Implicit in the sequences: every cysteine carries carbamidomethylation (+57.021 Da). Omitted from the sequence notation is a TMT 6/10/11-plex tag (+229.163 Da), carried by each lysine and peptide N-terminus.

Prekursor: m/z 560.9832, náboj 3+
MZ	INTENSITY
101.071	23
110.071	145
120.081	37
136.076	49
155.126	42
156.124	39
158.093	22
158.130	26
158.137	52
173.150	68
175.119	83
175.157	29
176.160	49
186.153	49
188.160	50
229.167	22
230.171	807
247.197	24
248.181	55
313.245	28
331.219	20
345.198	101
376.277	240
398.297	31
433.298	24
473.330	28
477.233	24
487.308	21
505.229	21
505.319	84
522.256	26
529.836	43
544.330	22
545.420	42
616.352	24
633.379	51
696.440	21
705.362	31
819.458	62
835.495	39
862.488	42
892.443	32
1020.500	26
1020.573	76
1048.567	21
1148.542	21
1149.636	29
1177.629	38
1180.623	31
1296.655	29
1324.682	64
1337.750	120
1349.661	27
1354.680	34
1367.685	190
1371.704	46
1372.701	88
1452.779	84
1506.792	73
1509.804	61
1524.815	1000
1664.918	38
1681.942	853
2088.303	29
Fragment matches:
- 101.071: Q immonium
- 230.171: tag ion
- 345.198: b1
- 376.277: y1
- 477.233: a2
- 487.308: y2-H2O
- 505.229: b2
- 505.319: y2
- 616.352: y3-NH3
- 633.379: y3
- 819.458: y4
- 862.488: b3
- 1020.573: a4
- 1048.567: b4
Call: DCKWQEK
Chance of being right: 90%
Precursor mass error: +0.2 ppm
Intensity explained: 28%
Organism: Homo sapiens

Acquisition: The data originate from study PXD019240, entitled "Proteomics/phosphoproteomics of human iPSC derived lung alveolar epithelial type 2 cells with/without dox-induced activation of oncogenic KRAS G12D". Sample from Homo sapiens. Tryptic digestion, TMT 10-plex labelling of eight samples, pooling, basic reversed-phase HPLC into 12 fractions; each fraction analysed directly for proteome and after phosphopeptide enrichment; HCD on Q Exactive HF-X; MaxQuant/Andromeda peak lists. Sample details: strain: iPSC line with NKX2-1 GFP and SFTPC tdTomato reporters; material: iPSC-derived alveolar epithelial type 2 cells; genotype: doxycycline-inducible KRAS G12D in AAVS1; extract: whole proteome; tmt mix: doxycycline vs vehicle. Enzymatic digestion was performed using trypsin. Recorded on Q Exactive HF-X. These are deconvoluted peaks, so an ion of higher charge, the precursor included, can appear at its 1+ m/z.